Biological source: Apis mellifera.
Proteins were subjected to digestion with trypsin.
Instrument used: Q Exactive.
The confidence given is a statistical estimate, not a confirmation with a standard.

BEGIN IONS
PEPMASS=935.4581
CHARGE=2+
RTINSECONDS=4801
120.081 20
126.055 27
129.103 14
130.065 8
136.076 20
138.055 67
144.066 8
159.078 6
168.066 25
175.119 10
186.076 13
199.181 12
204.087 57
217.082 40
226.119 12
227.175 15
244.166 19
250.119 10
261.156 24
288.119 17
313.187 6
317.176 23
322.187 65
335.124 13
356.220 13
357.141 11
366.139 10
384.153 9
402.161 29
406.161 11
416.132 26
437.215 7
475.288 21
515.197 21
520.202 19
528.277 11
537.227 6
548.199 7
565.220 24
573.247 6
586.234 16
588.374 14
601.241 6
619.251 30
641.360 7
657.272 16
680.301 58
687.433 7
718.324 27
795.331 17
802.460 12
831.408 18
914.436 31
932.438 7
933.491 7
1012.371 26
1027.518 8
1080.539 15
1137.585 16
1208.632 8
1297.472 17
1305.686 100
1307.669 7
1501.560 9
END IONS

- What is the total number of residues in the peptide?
  It has 17 residues.

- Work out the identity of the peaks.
    120.08 Imm-F
  129.10 y1-H2O
  136.08 Imm-Y
  217.08 b2
  226.12 PAG internal
  261.16 y2
  288.12 b3
  384.15 b4-H2O
  402.16 b4
  475.29 y4
  537.23 a5
  548.20 b5-NH3
  565.22 b5
  588.37 y5
  619.25 PAGFMD internal
  687.43 y6
  802.46 y7
  933.49 y8
  1137.59 y10
  1208.63 y11
  1305.69 y12

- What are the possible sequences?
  {"TDANYPAGFMDVITINK": 0.99}
Likely co-fragmented peptide: LSQQALIDC(cam)SWGFGNNGC(cam)DGGEDFR, charge 3, m/z 935.07; its peaks: y1 175.12, y2 322.19, y3 437.22, b5 528.28, b6 641.36, y6 680.30, y9 1012.37